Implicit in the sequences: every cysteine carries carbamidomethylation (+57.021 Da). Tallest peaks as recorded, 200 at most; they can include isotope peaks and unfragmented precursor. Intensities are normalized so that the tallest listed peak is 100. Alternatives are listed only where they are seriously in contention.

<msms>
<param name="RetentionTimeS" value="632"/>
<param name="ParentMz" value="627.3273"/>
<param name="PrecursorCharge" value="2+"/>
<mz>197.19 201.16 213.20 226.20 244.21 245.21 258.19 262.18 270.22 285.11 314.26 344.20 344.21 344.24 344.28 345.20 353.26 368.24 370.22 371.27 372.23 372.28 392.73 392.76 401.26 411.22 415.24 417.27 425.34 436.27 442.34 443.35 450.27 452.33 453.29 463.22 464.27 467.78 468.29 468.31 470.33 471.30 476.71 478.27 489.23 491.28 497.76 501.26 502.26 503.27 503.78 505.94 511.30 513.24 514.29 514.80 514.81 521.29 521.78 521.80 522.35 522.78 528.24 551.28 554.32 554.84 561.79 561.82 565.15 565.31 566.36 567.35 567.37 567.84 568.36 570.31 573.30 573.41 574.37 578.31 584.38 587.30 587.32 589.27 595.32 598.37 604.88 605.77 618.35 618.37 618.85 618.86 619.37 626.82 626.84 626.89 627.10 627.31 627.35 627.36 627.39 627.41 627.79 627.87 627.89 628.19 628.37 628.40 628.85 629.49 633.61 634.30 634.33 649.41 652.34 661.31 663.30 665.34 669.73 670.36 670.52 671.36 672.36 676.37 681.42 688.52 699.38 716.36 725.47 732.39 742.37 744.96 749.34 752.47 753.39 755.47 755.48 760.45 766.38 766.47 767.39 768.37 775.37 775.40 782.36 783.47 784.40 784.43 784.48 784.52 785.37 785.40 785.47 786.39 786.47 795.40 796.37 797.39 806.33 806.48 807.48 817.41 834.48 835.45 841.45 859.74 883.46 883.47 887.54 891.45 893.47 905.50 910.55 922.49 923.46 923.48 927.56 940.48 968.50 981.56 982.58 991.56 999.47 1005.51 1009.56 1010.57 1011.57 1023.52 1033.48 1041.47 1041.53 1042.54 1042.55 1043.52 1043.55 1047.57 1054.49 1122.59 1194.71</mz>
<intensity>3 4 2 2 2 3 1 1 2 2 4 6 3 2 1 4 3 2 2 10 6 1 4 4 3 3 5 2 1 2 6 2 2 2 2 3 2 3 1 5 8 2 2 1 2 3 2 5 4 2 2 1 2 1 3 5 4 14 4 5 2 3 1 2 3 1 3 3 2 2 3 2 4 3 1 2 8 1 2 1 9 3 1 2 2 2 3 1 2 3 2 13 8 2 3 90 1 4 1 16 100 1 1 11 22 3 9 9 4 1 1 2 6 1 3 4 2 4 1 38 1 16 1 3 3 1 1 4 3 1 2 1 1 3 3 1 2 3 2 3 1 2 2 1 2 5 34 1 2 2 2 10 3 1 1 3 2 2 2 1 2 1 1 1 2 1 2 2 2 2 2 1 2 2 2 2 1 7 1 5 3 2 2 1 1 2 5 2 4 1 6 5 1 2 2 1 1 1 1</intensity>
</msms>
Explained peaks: b3 = 314.26 | y7^2 = 392.73 | a4 = 442.34 | b4-18 = 452.33 | b4-17 = 453.29 | b4 = 470.33 | b4+i = 471.30 | b5-18 = 566.36 | b5-17 = 567.37 | b5 = 584.38 | y5-18 = 595.32 | prec-18^2 = 618.37 | y6-18 = 652.34 | y6 = 670.36 | y7-18 = 766.38 | y7 = 784.40 | y8-18 = 922.49 | y8-17 = 923.48 | y8 = 940.48 | y10-18 = 1122.59
Top hit: IISRNGDTSYK
Reliability: strong, 95%
PTMs: none
Error: -0.9 ppm
Intensity explained: 16%
Cleavages seen: 3 of 10
Organism: Saccharomyces cerevisiae
Order not fixed by the main ion series: I1-S3, G6-K11

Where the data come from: The biological source of the sample is Saccharomyces cerevisiae. The digest was prepared with trypsin. Fragment m/z values are accurate only to about 0.5.